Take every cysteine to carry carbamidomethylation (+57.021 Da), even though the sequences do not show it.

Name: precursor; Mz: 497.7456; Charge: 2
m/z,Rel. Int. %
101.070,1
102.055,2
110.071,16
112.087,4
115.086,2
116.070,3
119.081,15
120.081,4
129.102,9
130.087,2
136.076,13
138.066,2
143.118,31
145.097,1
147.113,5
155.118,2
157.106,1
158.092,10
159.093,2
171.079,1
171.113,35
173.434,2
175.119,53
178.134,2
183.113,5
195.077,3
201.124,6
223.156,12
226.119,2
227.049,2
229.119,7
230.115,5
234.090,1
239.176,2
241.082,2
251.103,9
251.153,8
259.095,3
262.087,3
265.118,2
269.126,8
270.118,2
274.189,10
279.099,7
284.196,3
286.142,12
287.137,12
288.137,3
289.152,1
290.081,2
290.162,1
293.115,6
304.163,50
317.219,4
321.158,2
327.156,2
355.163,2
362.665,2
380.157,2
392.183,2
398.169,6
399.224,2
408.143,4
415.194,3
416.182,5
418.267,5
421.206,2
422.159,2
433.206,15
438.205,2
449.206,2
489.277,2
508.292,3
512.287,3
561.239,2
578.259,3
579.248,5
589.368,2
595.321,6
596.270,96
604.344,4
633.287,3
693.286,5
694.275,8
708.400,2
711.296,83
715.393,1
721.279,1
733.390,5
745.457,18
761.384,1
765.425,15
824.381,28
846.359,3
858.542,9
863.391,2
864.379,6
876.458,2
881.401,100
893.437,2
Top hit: LGLDYEER (secure)
Theoretical neutral mass: 993.4767 Da; Precursor error: -0.1 ppm; Share of listed intensity explained: 71%; Backbone bonds with an ion: 7 of 7; Source protein: Prohibitin-2 (Phb2, O35129); Order not shown by the fragments: none
Ion assignments:
| m/z | ion |
|---|---|
| 102.055 | Imm-E |
| 112.087 | Imm-R-NH3 |
| 136.076 | Imm-Y |
| 143.118 | a2 |
| 158.092 | y1-NH3 |
| 171.113 | b2 |
| 175.119 | y1 |
| 201.124 | LD-CO internal |
| 229.119 | LD internal |
| 241.082 | EE-H2O internal |
| 251.103 | DY-CO internal |
| 259.095 | EE internal |
| 265.118 | YE-CO internal |
| 279.099 | DY internal |
| 284.196 | b3 |
| 286.142 | GLD internal |
| 287.137 | y2-NH3 |
| 293.115 | YE internal |
| 304.163 | y2 |
| 392.183 | LDY internal |
| 399.224 | b4 |
| 408.143 | DYE internal |
| 415.194 | y3-H2O |
| 416.182 | y3-NH3 |
| 422.159 | YEE internal |
| 433.206 | y3 |
| 449.206 | GLDY internal |
| 578.259 | y4-H2O |
| 579.248 | y4-NH3 |
| 596.270 | y4 |
| 693.286 | y5-H2O |
| 694.275 | y5-NH3 |
| 711.296 | y5 |
| 824.381 | y6 |
| 863.391 | y7-H2O |
| 864.379 | y7-NH3 |
| 881.401 | y7 |

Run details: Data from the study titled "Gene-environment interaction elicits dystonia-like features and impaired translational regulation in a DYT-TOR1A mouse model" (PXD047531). The sample under study is from Mus musculus. The peptides result from digestion with trypsin. For these measurements the instrument was Orbitrap Fusion and fragmentation was done by HCD.